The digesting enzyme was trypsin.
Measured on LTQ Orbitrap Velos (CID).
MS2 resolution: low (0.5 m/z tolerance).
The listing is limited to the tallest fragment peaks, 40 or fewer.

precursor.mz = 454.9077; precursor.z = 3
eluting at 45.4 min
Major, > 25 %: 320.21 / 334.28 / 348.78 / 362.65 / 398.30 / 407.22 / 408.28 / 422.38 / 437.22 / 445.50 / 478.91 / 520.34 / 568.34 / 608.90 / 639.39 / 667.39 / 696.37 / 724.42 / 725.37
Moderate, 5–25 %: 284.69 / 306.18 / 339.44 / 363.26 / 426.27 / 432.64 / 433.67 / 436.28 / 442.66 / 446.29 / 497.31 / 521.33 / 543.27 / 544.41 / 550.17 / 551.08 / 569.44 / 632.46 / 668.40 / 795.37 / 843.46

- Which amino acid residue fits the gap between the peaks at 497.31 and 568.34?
  For a gap of 71.03, the match is alanine (A), with residue mass 71.04.

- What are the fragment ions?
  568.34 -> b6, 724.42 -> y6, 398.30 -> y7^2 or b4, 520.34 -> y4, 320.21 -> b7^2, 667.39 -> y5, 407.22 -> y3, 696.37 -> b8, 348.78 -> b8^2, 362.65 -> y6^2, 422.38 -> b9^2, 639.39 -> b7, 334.28 -> y5^2, 725.37 -> y6 13C, 478.91 -> b10^2, 608.90 -> b12^2, 795.37 -> y7, 497.31 -> b5, 433.67 -> y8^2, 284.69 -> b6^2, 569.44 -> b6 13C, 843.46 -> b9, 544.41 -> b11^2, 521.33 -> y4 13C, 668.40 -> y5 13C

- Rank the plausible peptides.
  DGKPVAAGFLMEK
How sure: very high, 99%
Could also be: nothing close